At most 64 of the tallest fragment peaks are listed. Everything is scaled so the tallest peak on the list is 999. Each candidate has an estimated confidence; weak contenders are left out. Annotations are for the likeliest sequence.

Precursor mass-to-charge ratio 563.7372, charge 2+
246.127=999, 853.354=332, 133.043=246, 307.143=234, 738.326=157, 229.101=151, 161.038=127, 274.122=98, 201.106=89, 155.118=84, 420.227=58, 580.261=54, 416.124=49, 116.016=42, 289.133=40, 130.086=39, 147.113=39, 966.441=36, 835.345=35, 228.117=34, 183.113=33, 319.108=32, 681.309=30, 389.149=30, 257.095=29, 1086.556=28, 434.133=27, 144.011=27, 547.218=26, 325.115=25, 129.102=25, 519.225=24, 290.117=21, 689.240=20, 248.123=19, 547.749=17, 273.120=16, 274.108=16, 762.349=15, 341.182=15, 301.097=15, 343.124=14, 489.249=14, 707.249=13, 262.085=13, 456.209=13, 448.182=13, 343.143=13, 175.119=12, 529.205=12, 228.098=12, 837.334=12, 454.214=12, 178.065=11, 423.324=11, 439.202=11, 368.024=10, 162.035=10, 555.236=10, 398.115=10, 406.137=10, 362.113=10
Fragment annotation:
147.113	y1 +K
307.143	y2 +C[+57.0215]
420.227	y3 +L
580.261	y4 +C[+57.0215]
681.309	y5 +T
738.326	y6 +G
853.354	y7 +D
966.441	y8 +I
274.122	b2 +C[+57.0215]I
389.149	b3 +D
547.218	b5 +GT
707.249	b6 +C[+57.0215]
129.102	y1-H2O
130.086	y1-NH3
289.133	y2-H2O
290.117	y2-NH3
835.345	y7-H2O
529.205	b5-H2O
689.240	b6-H2O
133.043	a1
246.127	a2
519.225	a5
262.085	internal TC[+57.0215]
301.097	internal GTC[+57.0215]-H2O
319.108	internal GTC[+57.0215]
434.133	internal DGTC[+57.0215]
Sequence: C[+57.0215]IDGTC[+57.0215]LC[+57.0215]K - very high, 99%
Modified residues: carbamidomethylation on C1, carbamidomethylation on C6 and carbamidomethylation on C8; Elemental formula: C43H75N13O16S3; Precursor error: -1.6 ppm; Intensity explained: 72%; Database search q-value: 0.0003; Order not fixed by the main ion series: none

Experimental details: Proteolytic enzyme: trypsin. Data acquired on Q Exactive.